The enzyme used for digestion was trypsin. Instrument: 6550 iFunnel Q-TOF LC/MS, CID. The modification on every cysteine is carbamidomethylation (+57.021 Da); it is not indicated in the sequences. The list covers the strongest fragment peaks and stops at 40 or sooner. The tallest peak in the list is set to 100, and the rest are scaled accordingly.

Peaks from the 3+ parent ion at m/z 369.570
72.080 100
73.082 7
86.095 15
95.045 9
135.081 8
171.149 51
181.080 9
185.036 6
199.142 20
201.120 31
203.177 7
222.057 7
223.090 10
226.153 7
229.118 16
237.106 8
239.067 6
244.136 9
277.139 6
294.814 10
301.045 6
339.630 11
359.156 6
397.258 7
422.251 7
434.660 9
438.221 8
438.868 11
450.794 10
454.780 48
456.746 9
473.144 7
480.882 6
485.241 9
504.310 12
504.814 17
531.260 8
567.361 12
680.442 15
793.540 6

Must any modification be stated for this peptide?
Negative.

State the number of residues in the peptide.
10 amino acid residues.

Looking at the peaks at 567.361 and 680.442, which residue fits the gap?
The gap comes to 113.081. The residue that fits is leucine or isoleucine (L/I), residue mass 113.084.

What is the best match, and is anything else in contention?
VVDLIVHIAK [almost certain, 98%]

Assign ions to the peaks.
y5+	567.361
y6+ +I	680.442
y7+ +L	793.540
y8++ +D	454.780
y9++ +V	504.310
b2+ +VV	199.142
y2-NH3+	201.120
a2+	171.149
internal DL	229.118
V immonium	72.080
L/I immonium	86.095
V immonium isotope	73.082

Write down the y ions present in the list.
y5, y6, y7, y8 and y9.

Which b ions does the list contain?
b2.

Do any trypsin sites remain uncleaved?
No missed cleavages.

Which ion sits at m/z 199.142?
The m/z 199.142 peak is b2+, meaning the first 2 residues (VV), charge 1+.